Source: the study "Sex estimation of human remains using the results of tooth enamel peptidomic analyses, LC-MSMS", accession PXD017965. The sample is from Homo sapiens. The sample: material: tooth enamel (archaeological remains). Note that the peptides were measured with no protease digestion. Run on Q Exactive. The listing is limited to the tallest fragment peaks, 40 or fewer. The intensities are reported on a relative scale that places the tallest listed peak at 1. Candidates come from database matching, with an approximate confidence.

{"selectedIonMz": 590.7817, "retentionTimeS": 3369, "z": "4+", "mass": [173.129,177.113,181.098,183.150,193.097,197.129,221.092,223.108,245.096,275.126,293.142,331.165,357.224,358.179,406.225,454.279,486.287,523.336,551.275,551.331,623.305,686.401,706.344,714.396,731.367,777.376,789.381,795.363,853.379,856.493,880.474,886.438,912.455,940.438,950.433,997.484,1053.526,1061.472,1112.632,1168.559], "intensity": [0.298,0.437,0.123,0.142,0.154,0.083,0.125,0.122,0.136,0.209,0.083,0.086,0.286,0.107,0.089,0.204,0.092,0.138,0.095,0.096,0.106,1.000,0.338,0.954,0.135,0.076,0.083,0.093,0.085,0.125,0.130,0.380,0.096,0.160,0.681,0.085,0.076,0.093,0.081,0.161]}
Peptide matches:
- SIRPPYPSYGYEPM(ox)GGWLHH (high)
Mods: oxidation on M14; Elemental formula: C110H150N28O29S; Monoisotopic mass: 2359.0844 Da; Error: +5.6 ppm; Cleavages seen: 8 of 19; Taxon: Homo sapiens; Order not fixed by the main ion series: S1-R3, P7-E12, G15-W17, L18-H20
Assigned peaks: 686.401 -> a6, 714.396 -> b6, 950.433 -> y8, 886.438 -> y8-CH4SO, 706.344 -> y6, 173.129 -> a2, 357.224 -> b3, 275.126 -> y2-H2O, 454.279 -> b4, 193.097 -> int(YG-CO), 523.336 -> a5, 245.096 -> int(PM(ox)), 880.474 -> b8-H2O, 221.092 -> int(YG), 358.179 -> int(PPY), 551.331 -> b5, 551.275 -> b10-NH3²⁺, 1061.472 -> y9-H2O, 406.225 -> y3, 853.379 -> y7, 789.381 -> y7-CH4SO